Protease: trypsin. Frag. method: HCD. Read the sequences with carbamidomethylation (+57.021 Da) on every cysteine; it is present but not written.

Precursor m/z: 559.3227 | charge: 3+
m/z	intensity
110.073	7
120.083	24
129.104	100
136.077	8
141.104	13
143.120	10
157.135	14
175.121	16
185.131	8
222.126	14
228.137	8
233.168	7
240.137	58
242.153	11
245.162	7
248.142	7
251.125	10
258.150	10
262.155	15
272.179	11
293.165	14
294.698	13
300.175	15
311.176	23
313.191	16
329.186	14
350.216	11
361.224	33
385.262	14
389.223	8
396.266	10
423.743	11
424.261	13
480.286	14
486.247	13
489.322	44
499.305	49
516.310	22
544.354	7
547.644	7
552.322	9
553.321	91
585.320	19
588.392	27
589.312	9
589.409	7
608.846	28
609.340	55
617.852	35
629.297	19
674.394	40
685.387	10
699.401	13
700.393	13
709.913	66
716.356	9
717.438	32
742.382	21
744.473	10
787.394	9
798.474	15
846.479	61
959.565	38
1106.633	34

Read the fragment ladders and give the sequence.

The neutral mass is 1674.946 Da for the 3+ precursor at m/z 559.3227.

y series read C-terminus first; origin at water plus a proton (19.018):
y1 175.121: +156.103 = R
y2 262.155: +87.034 = S
y3 361.224: +99.069 = V
y4 489.322: +128.098 = K
y5 588.392: +99.070 = V
y6 717.438: +129.046 = E
y7 846.479: +129.041 = E
y8 959.565: +113.086 = L/I
y9 1106.633: +147.068 = F
How far from the last y ion to MH+? 569.32 = unidentified residues

From the N-terminus, the b series, with one proton (1.007) as its origin:
b2 258.150: +257.143 = a gap consistent with E + K, or R + T
b3 329.186: +71.036 = A

The complement of y 1106.633 lies 241.14 from b 329.186: a gap consistent with L/I + Q

Combined: [257.143 Da]A[241.14 Da]FLEEVKVSR. These steps give only the mass of each gap. L = Leu or Ile.

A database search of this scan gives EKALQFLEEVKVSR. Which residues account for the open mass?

257.143 Da is EK, whose residues add up to 257.138.
241.14 Da is LQ, whose residues add up to 241.143.
Its calculated mass is 1674.930 Da, and the precursor gives 1674.946.

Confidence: almost certain, 99%
Assignments:
175.121: y_1
262.155: y_2
361.224: y_3
489.322: y_4
245.162: y_4++
588.392: y_5
294.698: y_5++
717.438: y_6
846.479: y_7
423.743: y_7++
959.565: y_8
480.286: y_8++
1106.633: y_9
617.852: y_10++
674.394: y_11++
709.913: y_12++
516.310: y_13+++
258.150: b_2
329.186: b_3
350.216: y_6-H2O++
608.846: y_10-H2O++
609.340: y_10-NH3++
240.137: b_2-H2O
311.176: b_3-H2O
424.261: b_4-H2O
552.322: b_5-H2O
585.320: b_10-H2O++
699.401: b_12-NH3++
553.321: parent-H2O+++
157.135: internal AL-CO
185.131: internal AL
242.153: internal LQ
313.191: internal ALQ
389.223: internal LQF
120.083: immonium F